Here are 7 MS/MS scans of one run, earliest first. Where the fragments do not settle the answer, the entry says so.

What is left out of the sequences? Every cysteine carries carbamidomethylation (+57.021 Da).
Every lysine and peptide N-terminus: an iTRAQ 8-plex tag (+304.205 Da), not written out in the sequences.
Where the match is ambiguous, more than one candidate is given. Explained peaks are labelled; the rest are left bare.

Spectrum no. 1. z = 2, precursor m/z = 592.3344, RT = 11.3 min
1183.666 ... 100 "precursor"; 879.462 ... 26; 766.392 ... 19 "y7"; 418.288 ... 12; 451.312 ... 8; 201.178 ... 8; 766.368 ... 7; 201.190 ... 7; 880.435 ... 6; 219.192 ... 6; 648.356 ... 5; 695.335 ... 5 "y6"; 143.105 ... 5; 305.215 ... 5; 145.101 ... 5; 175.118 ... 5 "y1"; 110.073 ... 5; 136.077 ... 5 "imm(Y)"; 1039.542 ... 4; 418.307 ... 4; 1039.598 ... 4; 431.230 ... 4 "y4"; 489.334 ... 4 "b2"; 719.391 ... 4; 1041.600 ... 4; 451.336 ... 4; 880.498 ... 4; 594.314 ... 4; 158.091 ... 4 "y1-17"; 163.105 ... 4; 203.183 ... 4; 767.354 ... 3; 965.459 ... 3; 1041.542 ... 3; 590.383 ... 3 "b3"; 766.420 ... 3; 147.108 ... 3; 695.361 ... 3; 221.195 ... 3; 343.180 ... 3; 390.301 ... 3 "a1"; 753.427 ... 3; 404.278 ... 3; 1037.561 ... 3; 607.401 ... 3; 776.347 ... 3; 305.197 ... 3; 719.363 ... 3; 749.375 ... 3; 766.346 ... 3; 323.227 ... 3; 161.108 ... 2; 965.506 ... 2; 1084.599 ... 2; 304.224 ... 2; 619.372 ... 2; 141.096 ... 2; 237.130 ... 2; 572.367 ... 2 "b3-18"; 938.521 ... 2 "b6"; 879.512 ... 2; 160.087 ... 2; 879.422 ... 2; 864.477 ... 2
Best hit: IATYANAR - fairly high, 85%
Precursor error: -10.2 ppm
Share of listed intensity explained: 41%
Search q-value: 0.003

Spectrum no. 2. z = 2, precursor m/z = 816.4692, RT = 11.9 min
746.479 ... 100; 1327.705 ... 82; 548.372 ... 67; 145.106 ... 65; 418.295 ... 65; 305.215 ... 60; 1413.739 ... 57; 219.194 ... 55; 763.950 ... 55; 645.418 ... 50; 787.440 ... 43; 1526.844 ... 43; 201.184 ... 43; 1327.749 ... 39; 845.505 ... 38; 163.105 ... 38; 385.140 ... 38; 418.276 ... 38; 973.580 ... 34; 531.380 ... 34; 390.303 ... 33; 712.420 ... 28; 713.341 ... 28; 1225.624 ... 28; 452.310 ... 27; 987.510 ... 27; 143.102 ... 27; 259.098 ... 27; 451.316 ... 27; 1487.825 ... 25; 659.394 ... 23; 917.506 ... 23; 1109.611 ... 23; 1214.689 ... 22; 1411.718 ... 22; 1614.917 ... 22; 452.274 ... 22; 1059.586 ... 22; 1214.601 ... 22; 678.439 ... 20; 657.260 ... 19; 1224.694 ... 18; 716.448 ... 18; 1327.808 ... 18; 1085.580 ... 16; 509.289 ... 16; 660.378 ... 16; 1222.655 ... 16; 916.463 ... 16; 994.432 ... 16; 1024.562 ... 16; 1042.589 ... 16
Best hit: not identified

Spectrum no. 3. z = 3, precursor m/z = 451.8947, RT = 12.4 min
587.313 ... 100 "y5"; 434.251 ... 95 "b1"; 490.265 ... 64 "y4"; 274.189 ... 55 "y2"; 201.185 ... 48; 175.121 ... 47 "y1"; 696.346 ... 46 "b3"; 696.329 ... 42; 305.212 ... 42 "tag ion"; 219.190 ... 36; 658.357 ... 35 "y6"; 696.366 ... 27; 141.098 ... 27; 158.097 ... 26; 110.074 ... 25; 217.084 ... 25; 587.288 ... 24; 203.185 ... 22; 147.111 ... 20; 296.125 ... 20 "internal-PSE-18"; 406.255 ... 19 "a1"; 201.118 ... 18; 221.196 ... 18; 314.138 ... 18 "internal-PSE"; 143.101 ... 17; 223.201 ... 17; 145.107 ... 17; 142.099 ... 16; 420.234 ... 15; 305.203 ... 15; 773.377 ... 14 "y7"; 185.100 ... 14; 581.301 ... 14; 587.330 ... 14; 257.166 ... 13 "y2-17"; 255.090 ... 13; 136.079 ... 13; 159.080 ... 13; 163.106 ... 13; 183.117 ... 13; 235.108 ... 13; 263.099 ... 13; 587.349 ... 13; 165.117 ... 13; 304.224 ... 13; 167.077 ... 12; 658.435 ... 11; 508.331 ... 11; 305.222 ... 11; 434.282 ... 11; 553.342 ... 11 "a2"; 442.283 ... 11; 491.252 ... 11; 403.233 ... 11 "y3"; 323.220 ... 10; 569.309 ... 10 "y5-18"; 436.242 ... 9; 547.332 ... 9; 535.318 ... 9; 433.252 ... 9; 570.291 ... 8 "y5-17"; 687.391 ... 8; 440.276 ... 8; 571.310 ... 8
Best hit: EFDAPSEVR - high, 99%
Precursor error: -18.9 ppm
Share of listed intensity explained: 44%
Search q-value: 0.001

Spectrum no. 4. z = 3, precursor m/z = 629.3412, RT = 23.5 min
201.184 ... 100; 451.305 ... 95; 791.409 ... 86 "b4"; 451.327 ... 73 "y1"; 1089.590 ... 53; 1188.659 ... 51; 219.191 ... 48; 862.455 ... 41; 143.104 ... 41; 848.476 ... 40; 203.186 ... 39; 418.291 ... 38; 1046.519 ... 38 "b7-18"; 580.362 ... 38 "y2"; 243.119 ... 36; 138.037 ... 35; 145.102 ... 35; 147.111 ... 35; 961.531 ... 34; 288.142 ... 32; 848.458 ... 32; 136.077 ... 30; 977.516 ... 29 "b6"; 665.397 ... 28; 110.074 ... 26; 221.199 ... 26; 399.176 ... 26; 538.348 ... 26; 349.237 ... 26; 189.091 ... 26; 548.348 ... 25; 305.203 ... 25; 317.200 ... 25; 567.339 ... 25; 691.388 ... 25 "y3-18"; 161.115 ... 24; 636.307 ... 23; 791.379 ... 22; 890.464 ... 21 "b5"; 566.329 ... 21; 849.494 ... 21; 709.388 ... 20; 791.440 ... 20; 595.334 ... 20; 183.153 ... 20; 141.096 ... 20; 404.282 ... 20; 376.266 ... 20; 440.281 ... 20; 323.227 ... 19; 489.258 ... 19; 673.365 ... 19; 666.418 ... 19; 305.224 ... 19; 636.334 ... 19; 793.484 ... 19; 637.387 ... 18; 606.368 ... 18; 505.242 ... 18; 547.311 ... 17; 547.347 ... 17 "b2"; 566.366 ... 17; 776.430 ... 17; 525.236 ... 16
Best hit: EIEDVSSLEEK - fairly high, 85%
Precursor error: -6.6 ppm
Share of listed intensity explained: 17%
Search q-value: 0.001

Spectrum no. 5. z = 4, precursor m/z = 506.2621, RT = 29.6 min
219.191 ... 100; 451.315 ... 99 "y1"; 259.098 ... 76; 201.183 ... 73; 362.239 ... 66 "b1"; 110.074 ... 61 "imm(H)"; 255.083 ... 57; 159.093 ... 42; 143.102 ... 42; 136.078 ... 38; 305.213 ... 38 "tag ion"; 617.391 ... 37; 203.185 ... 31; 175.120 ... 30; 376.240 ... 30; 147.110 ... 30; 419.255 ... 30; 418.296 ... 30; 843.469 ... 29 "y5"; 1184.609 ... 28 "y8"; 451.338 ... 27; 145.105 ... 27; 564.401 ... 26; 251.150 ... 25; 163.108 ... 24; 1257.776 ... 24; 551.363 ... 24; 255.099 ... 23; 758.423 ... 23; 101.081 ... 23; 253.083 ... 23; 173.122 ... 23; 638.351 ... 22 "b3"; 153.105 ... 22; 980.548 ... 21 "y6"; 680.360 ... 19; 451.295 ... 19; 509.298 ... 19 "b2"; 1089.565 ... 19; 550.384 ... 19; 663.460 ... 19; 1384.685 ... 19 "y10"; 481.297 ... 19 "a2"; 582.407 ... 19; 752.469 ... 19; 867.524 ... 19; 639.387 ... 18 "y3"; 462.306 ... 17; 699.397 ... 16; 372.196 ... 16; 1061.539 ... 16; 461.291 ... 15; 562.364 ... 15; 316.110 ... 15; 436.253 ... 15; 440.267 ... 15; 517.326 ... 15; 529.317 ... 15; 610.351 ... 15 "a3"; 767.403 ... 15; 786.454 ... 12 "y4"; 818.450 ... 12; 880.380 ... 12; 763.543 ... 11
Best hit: GFEEAFGHGFSTK - low, 60%

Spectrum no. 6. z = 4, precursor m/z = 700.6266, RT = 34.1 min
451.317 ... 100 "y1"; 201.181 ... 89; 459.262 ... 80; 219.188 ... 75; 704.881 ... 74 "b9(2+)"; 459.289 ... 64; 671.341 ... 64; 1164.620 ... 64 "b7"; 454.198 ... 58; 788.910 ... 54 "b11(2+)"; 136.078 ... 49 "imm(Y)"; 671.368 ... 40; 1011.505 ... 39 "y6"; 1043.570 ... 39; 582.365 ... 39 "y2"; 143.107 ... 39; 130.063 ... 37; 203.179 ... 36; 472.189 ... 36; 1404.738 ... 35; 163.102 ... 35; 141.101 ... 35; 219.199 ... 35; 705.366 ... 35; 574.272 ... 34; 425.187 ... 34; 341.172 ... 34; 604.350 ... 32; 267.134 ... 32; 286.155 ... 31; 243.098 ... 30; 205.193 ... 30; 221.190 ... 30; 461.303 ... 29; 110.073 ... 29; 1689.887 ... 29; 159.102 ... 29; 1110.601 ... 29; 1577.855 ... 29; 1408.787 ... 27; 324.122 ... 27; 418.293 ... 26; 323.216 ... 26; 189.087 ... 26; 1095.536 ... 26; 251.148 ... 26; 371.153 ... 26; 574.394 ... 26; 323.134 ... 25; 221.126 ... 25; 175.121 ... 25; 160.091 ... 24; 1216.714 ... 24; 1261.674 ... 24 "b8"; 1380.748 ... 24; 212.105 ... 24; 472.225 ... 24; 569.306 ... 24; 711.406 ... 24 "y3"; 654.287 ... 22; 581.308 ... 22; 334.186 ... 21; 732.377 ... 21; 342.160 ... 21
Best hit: ESQRPVYPFPAIVGQDEMK - fairly high, 90%
Precursor error: -4.1 ppm
Share of listed intensity explained: 20%
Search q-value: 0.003

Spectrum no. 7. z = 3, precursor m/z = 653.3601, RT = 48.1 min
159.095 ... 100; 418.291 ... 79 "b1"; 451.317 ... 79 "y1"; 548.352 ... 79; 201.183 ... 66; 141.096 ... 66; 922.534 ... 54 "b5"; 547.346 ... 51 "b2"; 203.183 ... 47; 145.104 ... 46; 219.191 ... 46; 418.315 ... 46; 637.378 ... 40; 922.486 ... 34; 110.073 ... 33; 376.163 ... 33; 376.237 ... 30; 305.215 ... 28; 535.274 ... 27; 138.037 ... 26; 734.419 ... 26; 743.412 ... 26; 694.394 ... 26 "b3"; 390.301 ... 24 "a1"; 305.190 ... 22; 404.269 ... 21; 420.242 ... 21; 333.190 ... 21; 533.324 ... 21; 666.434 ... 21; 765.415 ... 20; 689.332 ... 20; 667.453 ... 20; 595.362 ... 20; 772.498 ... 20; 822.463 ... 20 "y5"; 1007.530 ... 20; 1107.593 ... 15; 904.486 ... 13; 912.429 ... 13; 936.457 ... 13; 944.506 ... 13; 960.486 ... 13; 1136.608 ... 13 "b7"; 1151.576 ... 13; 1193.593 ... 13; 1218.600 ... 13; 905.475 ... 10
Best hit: IEFLDVDGGAWK - low, 60%

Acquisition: Organism(s): Arachis hypogaea. Conditions of this sample: run type: fraction series; material: shell; extract: high-pH reversed-phase peptide fraction; itraq channels: mixed treatment conditions. Digestion enzyme: trypsin. Analysis was carried out on TripleTOF 5600.